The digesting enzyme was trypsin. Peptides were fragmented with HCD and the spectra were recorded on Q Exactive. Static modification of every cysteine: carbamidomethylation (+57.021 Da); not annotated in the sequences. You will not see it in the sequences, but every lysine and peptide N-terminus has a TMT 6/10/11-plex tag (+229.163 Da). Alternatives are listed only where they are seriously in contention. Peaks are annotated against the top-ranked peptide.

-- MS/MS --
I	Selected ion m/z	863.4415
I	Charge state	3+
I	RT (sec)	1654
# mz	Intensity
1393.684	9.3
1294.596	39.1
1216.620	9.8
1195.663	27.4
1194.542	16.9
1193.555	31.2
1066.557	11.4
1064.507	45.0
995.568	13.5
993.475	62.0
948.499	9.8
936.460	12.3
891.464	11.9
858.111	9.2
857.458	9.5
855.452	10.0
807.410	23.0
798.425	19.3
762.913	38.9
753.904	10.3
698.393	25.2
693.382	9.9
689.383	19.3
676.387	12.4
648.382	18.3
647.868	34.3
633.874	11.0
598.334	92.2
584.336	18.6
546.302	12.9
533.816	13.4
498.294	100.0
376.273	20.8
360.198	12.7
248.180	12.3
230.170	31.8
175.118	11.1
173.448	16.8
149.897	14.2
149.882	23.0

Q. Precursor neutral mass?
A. The value is 2587.303 Da, the product of (m/z − 1.00728) and 3.

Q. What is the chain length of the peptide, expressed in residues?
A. Its length is 22 residues.

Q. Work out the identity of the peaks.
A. 175.118: y1; 230.170: cleaved tag; 360.198: y3; 498.294: b7²⁺; 533.816: b8²⁺; 546.302: y5; 598.334: b9²⁺; 647.868: b10²⁺; 689.383: b11-H2O²⁺; 698.393: b11²⁺; 753.904: b12-H2O²⁺; 762.913: b12²⁺; 798.425: b13²⁺; 807.410: y7; 891.464: b15²⁺; 936.460: y8; 993.475: y9; 1064.507: y10; 1193.555: y11; 1195.663: b9; 1294.596: y12; 1393.684: y13

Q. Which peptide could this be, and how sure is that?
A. RNPLGLDAEVTEAGENFSVGQR, probability 90%

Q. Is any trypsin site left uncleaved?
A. 1; cleavage was missed after R1.

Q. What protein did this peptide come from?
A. ABC transporter C family member 1 (ABCC1, Q9C8G9), residues 1358 to 1379 (shared; other genes: 1).

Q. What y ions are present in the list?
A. y1, y3, y5, y7, y8, y9, y10, y11, y12 and y13.